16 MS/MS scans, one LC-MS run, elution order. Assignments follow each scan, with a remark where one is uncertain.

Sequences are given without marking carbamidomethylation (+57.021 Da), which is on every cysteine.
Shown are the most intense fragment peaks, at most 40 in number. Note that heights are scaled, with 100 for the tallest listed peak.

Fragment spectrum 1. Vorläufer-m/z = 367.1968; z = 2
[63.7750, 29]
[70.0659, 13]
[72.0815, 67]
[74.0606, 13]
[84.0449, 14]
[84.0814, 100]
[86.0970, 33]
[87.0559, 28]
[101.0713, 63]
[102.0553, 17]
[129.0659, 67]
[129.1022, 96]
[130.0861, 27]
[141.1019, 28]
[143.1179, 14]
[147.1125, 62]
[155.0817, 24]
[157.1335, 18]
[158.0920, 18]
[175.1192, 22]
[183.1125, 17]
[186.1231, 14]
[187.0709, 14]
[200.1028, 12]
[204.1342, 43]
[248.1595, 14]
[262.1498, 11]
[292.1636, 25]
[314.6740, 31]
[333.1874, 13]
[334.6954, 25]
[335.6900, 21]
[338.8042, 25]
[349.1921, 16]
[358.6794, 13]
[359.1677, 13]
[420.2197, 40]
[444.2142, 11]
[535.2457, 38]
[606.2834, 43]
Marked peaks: no ion series assigned
Candidates: none found

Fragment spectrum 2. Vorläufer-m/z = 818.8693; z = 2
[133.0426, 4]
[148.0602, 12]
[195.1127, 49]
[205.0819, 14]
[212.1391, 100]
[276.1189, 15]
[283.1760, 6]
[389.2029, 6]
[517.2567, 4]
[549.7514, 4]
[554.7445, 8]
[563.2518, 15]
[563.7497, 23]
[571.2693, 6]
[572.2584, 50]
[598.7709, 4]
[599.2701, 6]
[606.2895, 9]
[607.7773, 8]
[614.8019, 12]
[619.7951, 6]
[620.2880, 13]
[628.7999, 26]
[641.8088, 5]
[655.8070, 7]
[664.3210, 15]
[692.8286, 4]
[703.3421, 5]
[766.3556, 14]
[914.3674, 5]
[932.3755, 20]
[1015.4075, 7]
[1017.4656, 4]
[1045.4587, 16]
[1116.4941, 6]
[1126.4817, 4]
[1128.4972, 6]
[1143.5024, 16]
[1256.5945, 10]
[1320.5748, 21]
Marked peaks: no ion series assigned
Candidates: no peptide assigned

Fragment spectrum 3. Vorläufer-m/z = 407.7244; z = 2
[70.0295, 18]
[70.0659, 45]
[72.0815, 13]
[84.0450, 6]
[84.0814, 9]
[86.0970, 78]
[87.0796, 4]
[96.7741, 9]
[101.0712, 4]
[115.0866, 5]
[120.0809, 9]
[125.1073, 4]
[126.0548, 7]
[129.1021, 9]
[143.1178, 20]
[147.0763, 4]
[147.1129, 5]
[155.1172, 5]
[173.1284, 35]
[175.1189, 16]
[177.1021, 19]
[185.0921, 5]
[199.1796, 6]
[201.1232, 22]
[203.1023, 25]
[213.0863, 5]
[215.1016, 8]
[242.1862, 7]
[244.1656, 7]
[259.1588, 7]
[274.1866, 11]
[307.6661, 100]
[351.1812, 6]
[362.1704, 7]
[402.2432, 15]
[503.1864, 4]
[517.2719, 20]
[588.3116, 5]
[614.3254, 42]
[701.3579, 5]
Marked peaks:
70.0659,Imm-P
72.0815,Imm-V
84.0450,Imm-Q-NH3
86.0970,Imm-L/I
101.0712,Imm-Q
173.1284,a2
175.1189,y1
185.0921,internal SP
201.1232,b2
213.0863,internal PD
274.1866,y2
307.6661,y5²⁺
351.1812,y6²⁺
402.2432,y3
517.2719,y4
614.3254,y5
701.3579,y6
Candidates: {"LSPDQVR": "95%"}
Bonds covered: 6 of 6

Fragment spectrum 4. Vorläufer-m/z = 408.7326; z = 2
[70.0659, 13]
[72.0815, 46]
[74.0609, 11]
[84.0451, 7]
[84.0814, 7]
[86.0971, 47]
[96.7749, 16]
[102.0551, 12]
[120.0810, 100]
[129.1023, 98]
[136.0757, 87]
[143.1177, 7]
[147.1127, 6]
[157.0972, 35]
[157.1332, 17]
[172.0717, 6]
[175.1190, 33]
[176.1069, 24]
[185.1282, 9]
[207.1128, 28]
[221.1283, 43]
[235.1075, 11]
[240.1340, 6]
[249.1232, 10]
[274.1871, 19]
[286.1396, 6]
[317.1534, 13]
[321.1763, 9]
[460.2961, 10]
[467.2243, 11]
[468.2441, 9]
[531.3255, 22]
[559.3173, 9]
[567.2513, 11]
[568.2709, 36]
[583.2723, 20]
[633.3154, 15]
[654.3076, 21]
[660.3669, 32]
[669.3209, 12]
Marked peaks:
72.0815,Imm-V
74.0609,a1
175.1190,y1
240.1340,b3-H2O
274.1871,y2
559.3173,y5
Candidates: {"TGVDVAVR": "55%", "other": "45%"}
Likely co-fragmented peptide: YADFSSK (2+), giving y1 147.1127, b2 235.1075, y3 321.1763, y4 468.2441, y5 583.2723, y6 654.3076

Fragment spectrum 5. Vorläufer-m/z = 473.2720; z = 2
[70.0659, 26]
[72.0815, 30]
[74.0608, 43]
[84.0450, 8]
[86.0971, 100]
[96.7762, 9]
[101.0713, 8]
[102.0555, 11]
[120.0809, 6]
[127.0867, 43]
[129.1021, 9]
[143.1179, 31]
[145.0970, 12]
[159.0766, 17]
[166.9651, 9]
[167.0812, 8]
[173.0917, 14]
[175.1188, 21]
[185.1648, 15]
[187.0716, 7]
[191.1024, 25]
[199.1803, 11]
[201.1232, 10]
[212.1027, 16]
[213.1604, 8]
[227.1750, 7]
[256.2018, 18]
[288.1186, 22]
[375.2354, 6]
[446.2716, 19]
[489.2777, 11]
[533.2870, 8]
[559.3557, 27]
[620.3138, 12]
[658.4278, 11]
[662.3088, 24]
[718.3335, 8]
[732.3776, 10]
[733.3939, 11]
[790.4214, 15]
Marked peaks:
74.0608,Imm-T
84.0450,Imm-E-H2O
86.0971,Imm-L/I
102.0555,Imm-E
175.1188,y1
446.2716,y4
559.3557,y5
Candidates: {"KEELTLGR": "35%", "other": "65%"}

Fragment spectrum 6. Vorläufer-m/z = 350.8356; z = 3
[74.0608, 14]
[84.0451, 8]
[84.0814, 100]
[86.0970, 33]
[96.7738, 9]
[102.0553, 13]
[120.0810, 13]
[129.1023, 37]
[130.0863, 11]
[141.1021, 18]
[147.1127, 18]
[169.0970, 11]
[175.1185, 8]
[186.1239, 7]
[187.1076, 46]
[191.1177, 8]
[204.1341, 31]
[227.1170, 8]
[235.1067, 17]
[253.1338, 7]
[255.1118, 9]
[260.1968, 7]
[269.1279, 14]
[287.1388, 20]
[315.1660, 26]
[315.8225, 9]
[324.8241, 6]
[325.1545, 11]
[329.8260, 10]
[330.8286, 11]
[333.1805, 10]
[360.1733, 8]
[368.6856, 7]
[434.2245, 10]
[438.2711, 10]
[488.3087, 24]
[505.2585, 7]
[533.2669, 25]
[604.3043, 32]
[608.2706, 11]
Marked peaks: no ion series assigned
Candidates: not identified

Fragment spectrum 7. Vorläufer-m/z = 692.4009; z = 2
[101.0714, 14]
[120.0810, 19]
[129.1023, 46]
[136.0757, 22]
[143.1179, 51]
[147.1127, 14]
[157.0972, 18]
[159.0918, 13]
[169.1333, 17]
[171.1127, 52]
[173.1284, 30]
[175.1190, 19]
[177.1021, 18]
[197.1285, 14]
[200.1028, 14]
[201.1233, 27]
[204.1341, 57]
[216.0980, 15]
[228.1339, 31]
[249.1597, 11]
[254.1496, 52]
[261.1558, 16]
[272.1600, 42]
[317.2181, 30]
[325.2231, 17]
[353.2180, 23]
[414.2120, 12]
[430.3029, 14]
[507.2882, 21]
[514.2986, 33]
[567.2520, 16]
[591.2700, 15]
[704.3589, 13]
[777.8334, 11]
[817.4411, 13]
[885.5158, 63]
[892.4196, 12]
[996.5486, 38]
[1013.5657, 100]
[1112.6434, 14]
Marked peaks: no ion series assigned
Candidates: none found

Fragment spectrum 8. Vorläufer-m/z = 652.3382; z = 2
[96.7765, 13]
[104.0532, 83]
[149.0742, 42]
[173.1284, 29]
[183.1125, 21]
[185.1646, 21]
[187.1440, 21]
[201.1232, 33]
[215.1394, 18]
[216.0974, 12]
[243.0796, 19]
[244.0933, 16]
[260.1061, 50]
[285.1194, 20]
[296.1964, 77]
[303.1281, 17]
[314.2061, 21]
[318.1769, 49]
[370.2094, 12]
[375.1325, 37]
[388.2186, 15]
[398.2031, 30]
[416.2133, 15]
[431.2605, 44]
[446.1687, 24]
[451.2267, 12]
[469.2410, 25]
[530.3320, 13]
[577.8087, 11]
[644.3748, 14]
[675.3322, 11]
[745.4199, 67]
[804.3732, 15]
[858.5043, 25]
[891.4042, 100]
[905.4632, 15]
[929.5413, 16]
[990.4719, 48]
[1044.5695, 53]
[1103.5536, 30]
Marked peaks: no ion series assigned
Candidates: no confident match

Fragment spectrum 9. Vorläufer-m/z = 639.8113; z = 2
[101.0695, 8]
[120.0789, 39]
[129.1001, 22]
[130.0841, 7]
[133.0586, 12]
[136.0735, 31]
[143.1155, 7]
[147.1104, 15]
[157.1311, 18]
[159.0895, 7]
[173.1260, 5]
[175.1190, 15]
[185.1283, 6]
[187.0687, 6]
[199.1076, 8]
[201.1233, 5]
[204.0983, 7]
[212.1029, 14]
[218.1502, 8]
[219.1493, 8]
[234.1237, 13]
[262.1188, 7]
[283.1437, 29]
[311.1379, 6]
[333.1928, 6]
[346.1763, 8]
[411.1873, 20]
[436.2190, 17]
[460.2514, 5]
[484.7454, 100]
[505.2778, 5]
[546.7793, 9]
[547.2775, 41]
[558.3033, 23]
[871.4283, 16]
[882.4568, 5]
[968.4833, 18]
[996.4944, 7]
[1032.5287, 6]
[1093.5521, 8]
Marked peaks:
101.0695,Imm-Q
120.0789,Imm-F
130.0841,y1-NH3
136.0735,Imm-Y
147.1104,y1
159.0895,Imm-W
199.1076,internal PT
283.1437,a2
311.1379,b2
333.1928,y2
411.1873,internal PPTD
436.2190,y7²⁺
484.7454,y8²⁺
558.3033,y4
871.4283,y7
968.4833,y8
Candidates: {"YFPPTDPQWK": "80%", "other": "20%"}

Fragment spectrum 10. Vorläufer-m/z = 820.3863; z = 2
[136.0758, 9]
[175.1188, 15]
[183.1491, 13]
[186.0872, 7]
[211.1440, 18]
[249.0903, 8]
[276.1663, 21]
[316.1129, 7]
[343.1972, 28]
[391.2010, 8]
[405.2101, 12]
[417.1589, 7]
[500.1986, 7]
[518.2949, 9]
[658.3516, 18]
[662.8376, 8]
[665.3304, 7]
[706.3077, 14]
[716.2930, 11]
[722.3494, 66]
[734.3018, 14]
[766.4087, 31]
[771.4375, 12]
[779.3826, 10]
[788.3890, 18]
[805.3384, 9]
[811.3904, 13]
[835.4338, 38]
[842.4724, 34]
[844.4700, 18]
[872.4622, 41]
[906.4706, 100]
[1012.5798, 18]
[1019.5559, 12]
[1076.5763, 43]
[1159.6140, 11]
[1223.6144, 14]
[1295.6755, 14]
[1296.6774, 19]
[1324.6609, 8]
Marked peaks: no ion series assigned
Candidates: unknown

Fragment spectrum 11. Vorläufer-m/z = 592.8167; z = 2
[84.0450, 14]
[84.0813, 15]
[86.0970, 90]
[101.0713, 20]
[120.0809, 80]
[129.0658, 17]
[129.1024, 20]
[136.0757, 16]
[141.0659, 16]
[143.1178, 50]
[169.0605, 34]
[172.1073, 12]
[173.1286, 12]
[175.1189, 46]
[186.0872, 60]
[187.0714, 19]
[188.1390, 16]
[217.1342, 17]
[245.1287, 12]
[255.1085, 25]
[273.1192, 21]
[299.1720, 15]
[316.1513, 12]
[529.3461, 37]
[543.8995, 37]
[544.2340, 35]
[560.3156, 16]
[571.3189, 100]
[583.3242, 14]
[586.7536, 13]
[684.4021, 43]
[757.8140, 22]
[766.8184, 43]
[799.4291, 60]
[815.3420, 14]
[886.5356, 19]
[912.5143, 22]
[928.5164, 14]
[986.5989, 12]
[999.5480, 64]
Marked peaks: no ion series assigned
Candidates: not identified

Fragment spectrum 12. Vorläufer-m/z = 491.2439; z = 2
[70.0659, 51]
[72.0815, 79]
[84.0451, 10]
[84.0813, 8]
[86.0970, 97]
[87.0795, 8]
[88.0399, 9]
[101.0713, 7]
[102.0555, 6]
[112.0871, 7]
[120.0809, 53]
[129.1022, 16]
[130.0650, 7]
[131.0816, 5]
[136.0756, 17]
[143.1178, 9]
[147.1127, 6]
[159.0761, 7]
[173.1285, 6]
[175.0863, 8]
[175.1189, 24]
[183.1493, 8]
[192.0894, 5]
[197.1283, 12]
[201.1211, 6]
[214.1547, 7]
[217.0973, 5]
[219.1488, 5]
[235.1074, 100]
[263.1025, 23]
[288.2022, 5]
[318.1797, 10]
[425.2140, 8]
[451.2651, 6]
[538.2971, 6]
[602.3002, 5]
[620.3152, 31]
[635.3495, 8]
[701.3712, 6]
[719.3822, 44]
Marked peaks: no ion series assigned
Candidates: unassigned

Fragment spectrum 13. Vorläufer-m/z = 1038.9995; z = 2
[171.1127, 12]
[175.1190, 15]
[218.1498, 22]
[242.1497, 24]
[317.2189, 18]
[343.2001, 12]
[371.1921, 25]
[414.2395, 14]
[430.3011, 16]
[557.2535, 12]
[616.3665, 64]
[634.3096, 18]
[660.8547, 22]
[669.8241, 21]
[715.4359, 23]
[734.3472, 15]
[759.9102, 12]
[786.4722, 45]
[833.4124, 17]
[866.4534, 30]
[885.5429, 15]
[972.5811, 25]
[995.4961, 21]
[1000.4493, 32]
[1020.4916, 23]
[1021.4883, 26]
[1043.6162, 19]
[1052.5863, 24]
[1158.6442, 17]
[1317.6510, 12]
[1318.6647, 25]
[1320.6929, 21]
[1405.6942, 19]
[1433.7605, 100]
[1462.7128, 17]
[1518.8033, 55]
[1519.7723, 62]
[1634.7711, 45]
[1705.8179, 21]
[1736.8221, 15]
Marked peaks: no ion series assigned
Candidates: not identified

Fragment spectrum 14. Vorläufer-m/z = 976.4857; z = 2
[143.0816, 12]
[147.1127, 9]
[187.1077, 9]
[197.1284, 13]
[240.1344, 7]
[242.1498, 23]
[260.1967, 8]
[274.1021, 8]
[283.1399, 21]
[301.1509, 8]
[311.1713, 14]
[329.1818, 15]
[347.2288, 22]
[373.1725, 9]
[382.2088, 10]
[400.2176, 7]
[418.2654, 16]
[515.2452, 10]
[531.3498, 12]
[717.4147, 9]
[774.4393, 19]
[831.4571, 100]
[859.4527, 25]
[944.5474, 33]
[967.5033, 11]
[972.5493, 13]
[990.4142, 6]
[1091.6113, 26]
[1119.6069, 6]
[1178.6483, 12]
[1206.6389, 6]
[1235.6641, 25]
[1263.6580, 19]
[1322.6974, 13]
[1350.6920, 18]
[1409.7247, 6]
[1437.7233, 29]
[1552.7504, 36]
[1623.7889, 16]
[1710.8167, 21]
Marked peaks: no ion series assigned
Candidates: no peptide assigned

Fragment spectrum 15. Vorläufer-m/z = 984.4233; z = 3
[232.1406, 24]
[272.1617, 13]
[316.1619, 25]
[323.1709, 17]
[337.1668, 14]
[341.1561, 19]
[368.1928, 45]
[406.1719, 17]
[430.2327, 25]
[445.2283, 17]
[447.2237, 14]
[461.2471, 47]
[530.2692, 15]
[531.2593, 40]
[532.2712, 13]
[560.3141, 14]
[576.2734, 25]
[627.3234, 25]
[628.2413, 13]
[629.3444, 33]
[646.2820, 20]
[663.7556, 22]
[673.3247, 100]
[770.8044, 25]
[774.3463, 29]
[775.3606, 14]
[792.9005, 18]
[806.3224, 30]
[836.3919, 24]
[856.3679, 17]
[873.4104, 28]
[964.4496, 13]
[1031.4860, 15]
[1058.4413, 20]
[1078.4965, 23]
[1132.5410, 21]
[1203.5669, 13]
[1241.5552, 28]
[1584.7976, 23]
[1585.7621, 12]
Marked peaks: no ion series assigned
Candidates: no peptide assigned

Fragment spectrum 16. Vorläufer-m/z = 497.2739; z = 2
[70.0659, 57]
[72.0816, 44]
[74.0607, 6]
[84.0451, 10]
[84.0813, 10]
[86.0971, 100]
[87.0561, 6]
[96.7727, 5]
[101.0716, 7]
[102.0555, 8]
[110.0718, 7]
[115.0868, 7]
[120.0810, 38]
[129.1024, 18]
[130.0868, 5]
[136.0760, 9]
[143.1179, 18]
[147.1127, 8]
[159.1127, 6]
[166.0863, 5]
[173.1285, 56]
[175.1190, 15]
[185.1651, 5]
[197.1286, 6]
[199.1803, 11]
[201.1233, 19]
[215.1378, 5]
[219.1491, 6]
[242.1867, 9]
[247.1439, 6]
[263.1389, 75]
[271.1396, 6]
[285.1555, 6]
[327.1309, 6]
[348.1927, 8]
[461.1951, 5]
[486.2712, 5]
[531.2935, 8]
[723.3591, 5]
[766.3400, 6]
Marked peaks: no ion series assigned
Candidates: no confident match

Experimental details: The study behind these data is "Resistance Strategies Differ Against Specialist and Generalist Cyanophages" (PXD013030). Protease: trypsin. Fragmentation by HCD; spectra measured on Q Exactive.